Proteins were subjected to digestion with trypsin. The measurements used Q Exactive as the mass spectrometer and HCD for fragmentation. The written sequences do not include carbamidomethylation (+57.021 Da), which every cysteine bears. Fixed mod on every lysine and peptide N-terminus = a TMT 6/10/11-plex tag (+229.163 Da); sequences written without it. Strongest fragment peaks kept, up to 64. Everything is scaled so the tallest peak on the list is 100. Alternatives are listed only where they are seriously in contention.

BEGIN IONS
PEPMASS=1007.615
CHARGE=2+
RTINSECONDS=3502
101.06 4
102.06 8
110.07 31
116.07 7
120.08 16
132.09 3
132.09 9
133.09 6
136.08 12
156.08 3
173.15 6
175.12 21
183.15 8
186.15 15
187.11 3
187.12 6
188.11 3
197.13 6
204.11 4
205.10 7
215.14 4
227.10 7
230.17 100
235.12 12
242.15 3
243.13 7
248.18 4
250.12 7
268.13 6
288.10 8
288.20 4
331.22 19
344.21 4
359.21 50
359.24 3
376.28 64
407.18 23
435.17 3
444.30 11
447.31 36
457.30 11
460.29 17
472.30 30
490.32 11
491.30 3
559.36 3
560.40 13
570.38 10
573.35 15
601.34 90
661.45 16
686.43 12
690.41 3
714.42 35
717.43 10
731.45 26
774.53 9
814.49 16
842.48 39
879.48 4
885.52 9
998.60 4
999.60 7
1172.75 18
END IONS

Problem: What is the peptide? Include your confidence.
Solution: ELELQPSTLLTLAK 99%

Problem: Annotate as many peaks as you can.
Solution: y1 (376.28), y2 (447.31), y3 (560.40), y4 (661.45), y5 (774.53), y9 (1172.75), b1 (359.21), b2 (472.30), b3 (601.34), b4 (714.42), b5 (842.48), a1 (331.22), a2 (444.30), a3 (573.35), a4 (686.43), a5 (814.49), precursor-H2O(2+) (998.60), int(TL-H2O) (197.13), int(TL) (215.14), int(LQ) (242.15), int(LE) (243.13), whole tag (230.17)